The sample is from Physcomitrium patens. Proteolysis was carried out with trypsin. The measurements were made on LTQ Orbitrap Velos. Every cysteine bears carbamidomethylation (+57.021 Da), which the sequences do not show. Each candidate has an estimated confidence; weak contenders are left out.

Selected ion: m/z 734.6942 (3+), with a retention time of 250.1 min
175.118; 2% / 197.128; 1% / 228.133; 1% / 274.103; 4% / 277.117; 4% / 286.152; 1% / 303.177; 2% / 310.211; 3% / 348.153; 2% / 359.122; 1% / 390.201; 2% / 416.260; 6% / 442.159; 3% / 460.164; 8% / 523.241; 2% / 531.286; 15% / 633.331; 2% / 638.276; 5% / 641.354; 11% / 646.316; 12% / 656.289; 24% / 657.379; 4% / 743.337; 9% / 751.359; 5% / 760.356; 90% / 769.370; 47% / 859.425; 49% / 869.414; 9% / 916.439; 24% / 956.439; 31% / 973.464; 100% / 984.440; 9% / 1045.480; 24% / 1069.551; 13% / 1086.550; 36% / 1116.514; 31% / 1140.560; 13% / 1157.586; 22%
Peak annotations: 175.118 y1, 197.128 internal-PV, 228.133 internal-LN, 274.103 b3, 277.117 internal-FE, 286.152 y2-NH3, 303.177 y2, 310.211 internal-PVL, 348.153 internal-FEA, 390.201 internal-LFE, 416.260 y3, 442.159 b5-H2O, 460.164 b5, 531.286 y4, 638.276 b7-H2O, 646.316 y5, 656.289 b7, 751.359 b8-H2O, 760.356 y6, 769.370 b8, 859.425 y7, 916.439 b9, 956.439 y8-NH3, 973.464 y8, 1045.480 b10, 1086.550 y9, 1116.514 b11, 1140.560 y10-NH3, 1157.586 y10
Best candidate: TGDADPVLFEALNVNDDLQR
Probability: 99%
Lower-ranked matches: nothing close
Modifications: none
Calculated mass: 2201.0600 Da
Mass error: +0.3 ppm
Intensity explained: 90%
Bonds covered: 15 of 19
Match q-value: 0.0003
From protein: VHS domain-containing protein (LOC112288537, A0A2K1L8Y9)
Protein positions: 287-306
Organism: Physcomitrium patens
Precursor neutral mass: 2201.061 Da
Residues whose order the peaks leave open: T1-D3, A4-D5, P6-V7